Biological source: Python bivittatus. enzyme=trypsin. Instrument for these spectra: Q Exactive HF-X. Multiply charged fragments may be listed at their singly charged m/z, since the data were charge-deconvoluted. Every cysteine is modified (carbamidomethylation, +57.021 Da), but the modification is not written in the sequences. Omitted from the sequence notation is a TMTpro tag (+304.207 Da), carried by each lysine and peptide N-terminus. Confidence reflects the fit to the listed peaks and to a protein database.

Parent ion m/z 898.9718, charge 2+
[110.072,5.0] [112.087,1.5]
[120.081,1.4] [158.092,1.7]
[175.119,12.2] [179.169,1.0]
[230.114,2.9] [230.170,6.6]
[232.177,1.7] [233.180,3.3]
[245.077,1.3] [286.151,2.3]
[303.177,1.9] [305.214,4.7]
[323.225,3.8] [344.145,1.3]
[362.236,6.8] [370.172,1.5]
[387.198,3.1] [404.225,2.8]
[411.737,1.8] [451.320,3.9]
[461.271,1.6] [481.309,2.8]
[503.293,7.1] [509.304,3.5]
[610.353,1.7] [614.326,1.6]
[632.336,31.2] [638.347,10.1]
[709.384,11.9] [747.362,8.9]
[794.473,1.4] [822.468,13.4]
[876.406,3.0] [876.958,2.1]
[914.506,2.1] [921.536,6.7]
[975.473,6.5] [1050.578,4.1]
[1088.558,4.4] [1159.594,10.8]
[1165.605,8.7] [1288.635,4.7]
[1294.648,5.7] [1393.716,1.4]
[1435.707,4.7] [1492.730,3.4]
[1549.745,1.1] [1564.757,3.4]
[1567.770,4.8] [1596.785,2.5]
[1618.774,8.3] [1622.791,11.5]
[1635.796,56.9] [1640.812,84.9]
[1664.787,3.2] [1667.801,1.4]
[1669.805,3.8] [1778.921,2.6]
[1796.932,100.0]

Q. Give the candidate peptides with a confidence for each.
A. GFEAIVEDEVTQR (prob. 0.99)

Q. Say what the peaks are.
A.
ion	m/z
y1+	175.12
y2+	303.18
y3+	404.23
y4+	503.29
y5+	632.34
y6+	747.36
y7+	876.41
y8+	975.47
y9+	1088.56
y10+	1159.59
y11+	1288.64
y12+	1435.71
b1+	362.24
b2+	509.30
b3+	638.35
b4+	709.38
b5+	822.47
b6+	921.54
b7+	1050.58
b8+	1165.61
b9+	1294.65
b10+	1393.72
y1-NH3+	158.09
y2-NH3+	286.15
y3-NH3+	387.20
y5-H2O+	614.33
a2+	481.31
a3+	610.35
a5+	794.47
prec+	1796.93
int. VED	344.15
imm(R-NH3)	112.09
imm(F)	120.08
intact tag	305.21